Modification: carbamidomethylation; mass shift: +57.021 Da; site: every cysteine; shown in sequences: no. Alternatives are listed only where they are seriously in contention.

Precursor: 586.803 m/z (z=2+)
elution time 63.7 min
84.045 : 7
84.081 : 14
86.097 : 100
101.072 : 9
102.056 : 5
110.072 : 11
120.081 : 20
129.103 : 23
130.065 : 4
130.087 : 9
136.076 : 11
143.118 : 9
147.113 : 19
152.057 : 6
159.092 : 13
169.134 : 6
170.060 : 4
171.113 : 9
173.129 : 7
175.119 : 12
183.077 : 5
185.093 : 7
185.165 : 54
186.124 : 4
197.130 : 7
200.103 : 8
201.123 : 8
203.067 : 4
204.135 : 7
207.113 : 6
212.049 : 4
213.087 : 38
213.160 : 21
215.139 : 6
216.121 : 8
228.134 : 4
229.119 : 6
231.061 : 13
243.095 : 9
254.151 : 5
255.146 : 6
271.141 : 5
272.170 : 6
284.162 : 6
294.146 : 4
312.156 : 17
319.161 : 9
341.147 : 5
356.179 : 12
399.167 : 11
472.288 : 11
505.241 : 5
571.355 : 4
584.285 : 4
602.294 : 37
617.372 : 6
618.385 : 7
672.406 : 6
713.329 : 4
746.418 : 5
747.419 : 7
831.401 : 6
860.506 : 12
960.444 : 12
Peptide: IVETQPWDGK [near certain]
Modifications: none | Formula: C53H81N13O17 | Theoretical neutral mass: 1171.5873 Da | Backbone bonds with an ion: 7 of 9 | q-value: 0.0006 | Source protein: protein disulfide-isomerase (CELE_Y49E10.4, Q9XTU8) | Organism: Caenorhabditis elegans | Observed mass: 1171.591 Da
Fragment annotation: 84.045 (immonium E-H2O), 84.081 (immonium K-NH3), 86.097 (immonium L/I), 101.072 (immonium Q), 102.056 (immonium E), 129.103 (y1-H2O), 130.087 (y1-NH3), 147.113 (y1), 159.092 (immonium W), 185.165 (a2), 186.124 (y2-H2O), 201.123 (internal VE-CO), 204.135 (y2), 213.160 (b2), 229.119 (internal VE), 319.161 (y3), 399.167 (internal PWD), 505.241 (y4), 584.285 (y5-H2O), 602.294 (y5), 713.329 (y6-NH3), 831.401 (y7), 960.444 (y8)

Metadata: Species in the dataset: Caenorhabditis elegans and Homo sapiens. Enzyme used for proteolysis: trypsin. Recorded with HCD fragmentation (instrument: Q Exactive HF).